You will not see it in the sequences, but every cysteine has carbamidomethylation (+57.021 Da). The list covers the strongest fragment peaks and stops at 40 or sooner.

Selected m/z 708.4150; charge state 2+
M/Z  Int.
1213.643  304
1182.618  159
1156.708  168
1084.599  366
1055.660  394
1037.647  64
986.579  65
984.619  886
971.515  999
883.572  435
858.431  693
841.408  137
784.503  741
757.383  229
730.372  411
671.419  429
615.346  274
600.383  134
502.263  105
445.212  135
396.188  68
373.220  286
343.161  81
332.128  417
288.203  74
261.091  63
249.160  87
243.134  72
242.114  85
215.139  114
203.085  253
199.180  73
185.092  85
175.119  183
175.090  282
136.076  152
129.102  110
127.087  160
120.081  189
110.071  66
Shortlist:
  GTTTATVLAQAIIR | 0.99
Modified residues: none | Elemental formula: C61H110N18O20 | Precursor error: +0.8 ppm | Backbone bonds with an ion: 9 of 13 | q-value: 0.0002 | Precursor neutral mass: 1414.815 Da
Peak annotations: 175.119 = y1 | 242.114 = b3-18 | 288.203 = y2 | 343.161 = b4-18 | 600.383 = y5 | 671.419 = y6 | 784.503 = y7 | 883.572 = y8 | 984.619 = y9 | 1037.647 = y10-18 | 1055.660 = y10 | 1156.708 = y11

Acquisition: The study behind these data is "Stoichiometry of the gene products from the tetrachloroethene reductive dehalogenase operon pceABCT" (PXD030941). The protein sample was treated with trypsin for digestion. MS instrument: Orbitrap Exploris 480.